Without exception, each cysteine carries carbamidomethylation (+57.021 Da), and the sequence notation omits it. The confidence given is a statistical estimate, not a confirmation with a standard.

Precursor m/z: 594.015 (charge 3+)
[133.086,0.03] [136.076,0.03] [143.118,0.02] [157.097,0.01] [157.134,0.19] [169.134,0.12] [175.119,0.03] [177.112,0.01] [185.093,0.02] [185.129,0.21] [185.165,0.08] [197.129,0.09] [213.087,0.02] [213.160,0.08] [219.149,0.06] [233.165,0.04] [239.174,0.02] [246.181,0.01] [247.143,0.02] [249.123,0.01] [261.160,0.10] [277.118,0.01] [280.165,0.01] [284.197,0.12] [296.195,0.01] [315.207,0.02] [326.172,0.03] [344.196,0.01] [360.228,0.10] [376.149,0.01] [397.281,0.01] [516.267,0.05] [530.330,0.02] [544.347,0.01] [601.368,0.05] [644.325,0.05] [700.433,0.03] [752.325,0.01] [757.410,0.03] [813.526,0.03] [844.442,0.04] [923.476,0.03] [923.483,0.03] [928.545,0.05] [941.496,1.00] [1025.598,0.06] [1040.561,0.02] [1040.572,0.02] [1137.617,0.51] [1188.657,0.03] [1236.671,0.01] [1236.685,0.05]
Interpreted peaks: int(PS-CO) 157.097, a2 157.134, int(VP-CO) 169.134, y1 175.119, int(PS) 185.093, b2 185.129, int(IV-CO) 185.165, int(VP) 197.129, int(IV) 213.160, int(FV-CO) 219.149, int(IF-CO) 233.165, int(FV) 247.143, int(IF) 261.160, b3 284.197, int(VPV) 296.195, int(FVP) 344.196, int(VIF) 360.228, b4 397.281, y4 516.267, b5 544.347, y5 644.325, y6 757.410, y7 844.442, y8-H2O 923.483, y8 941.496, y9 1040.561, y10 1137.617, y11 1236.685
Best match: AIVIFVPVPSLQGFHR
Reliability: 99%
Also possible: n/a
Modified residues: none | Molecular formula: C86H134N22O19 | Backbone bonds with an ion: 12 of 15 | From protein: 40S ribosomal protein S7 (SMACR_06672, A0A8S8ZP33) | Residues: 63-78 | Taxon: Sordaria macrospora | Precursor neutral mass: 1779.023 Da

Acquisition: Organism(s): Sordaria macrospora. Mycelium grown 3 d in liquid BMM; anti-TagRFP-T immunoprecipitation on Protein G Dynabeads; SDS-PAGE, lanes cut into 4 pieces, tryptic in-gel digestion, C18 StageTips; nanoLC C18 94 min gradient, Q Exactive HF, top10 HCD DDA; MaxQuant LFQ. Experimental condition: material: mycelium; medium: biomalt maize medium (BMM), liquid; time: 3 days growth; extract: anti-TagRFP-T pulldown, in-gel tryptic digest. Digestion enzyme: trypsin. For these measurements the instrument was Q Exactive HF. Note that fragments of known charge are reported as if singly charged.